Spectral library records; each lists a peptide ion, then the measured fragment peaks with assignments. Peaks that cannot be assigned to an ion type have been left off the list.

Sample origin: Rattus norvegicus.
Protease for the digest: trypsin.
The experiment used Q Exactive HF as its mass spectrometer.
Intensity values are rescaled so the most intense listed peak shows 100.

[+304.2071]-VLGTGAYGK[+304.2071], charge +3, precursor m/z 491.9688
1) 136.076 [100] = Y immonium
2) 508.341 [94] = y2
3) 732.457 [52] = b5
4) 404.283 [36] = b1
5) 803.494 [35] = b6
6) 671.405 [28] = y3
7) 657.425 [23] = b4-H2O
8) 714.447 [22] = b5-H2O
9) 517.367 [22] = b2
10) 451.320 [21] = y1
11) 574.388 [20] = b3
12) 775.499 [12] = a6
13) 675.436 [10] = b4
14) 305.214 [9] = cleaved tag
15) 376.288 [7] = a1
16) 141.066 [7] = internal GT-H2O
17) 785.484 [3] = b6-H2O
18) 647.441 [3] = a4
19) 221.092 [2] = internal YG
20) 742.442 [2] = y4
21) 159.076 [2] = internal GT
22) 799.464 [2] = y5
23) 704.465 [2] = a5
Chance of being right: 0.99

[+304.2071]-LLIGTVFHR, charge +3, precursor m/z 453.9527
1) 531.382 [100] = b2
2) 418.298 [90] = b1
3) 716.384 [79] = y6
4) 459.246 [41] = y3
5) 175.119 [24] = y1
6) 558.315 [22] = y4
7) 698.373 [18] = y6-H2O
8) 659.362 [15] = y5
9) 390.304 [15] = a1
10) 120.081 [14] = F immonium
11) 701.488 [13] = b4
12) 829.467 [12] = y7
13) 110.071 [12] = H immonium
14) 305.214 [11] = cleaved tag
15) 312.178 [11] = y2
16) 644.467 [11] = b3
17) 295.151 [8] = y2-NH3
18) 503.388 [8] = a2
19) 285.134 [7] = internal FH
20) 699.357 [7] = y6-NH3
21) 442.220 [6] = y3-NH3
22) 173.128 [6] = internal TV-CO
23) 784.525 [6] = b5-H2O
24) 811.455 [6] = y7-H2O
25) 802.536 [5] = b5
26) 230.127 [3] = y3^2+
27) 158.092 [3] = y1-NH3
28) 257.140 [3] = internal FH-CO
29) 201.123 [3] = internal TV
30) 159.076 [2] = internal GT
31) 641.351 [2] = y5-H2O
32) 616.472 [2] = a3
33) 541.287 [2] = y4-NH3
34) 156.592 [2] = y2^2+
35) 141.066 [1] = internal GT-H2O
36) 942.553 [1] = y8
Chance of being right: 0.99

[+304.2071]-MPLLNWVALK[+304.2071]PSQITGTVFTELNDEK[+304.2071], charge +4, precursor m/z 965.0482
1) 1775.089 [100] = b10
2) 873.517 [29] = b5
3) 809.432 [22] = y4
4) 159.092 [19] = W immonium
5) 436.256 [17] = b1
6) 1059.598 [16] = b6
7) 451.320 [14] = y1
8) 759.476 [14] = b4
9) 695.390 [12] = y3
10) 580.365 [11] = y2
11) 922.516 [10] = y5
12) 646.392 [10] = b3
13) 617.431 [9] = internal ALK[+304.2071]
14) 1299.676 [7] = y8
15) 305.214 [7] = cleaved tag
16) 2459.427 [6] = b17
17) 1152.606 [6] = y7
18) 1158.668 [6] = b7
19) 2200.315 [6] = b14
20) 2087.232 [6] = b13
21) 1229.704 [5] = b8
22) 1051.559 [5] = y6
23) 1342.788 [5] = b9
24) 1031.605 [4] = a6
25) 2441.425 [4] = b17-H2O
26) 313.151 [4] = internal PSQ
27) 120.081 [4] = F immonium
28) 716.499 [4] = internal VALK[+304.2071]
29) 1758.066 [3] = b10-NH3
30) 2301.367 [3] = b15
31) 792.406 [3] = y4-NH3
32) 2540.490 [3] = b18-H2O
33) 562.352 [3] = y2-H2O
34) 546.393 [3] = internal LK[+304.2071]
35) 1282.655 [3] = y8-NH3
36) 426.235 [3] = internal PSQI
37) 2558.502 [2] = b18
38) 2515.385 [2] = y17
39) 905.490 [2] = y5-NH3
40) 2358.383 [2] = b16
41) 1135.584 [2] = y7-NH3
42) 527.283 [2] = internal PSQIT
43) 1034.532 [1] = y6-NH3
44) 2699.509 [1] = y19
45) 231.098 [1] = internal TE
46) 228.134 [1] = internal LN
Chance of being right: 0.99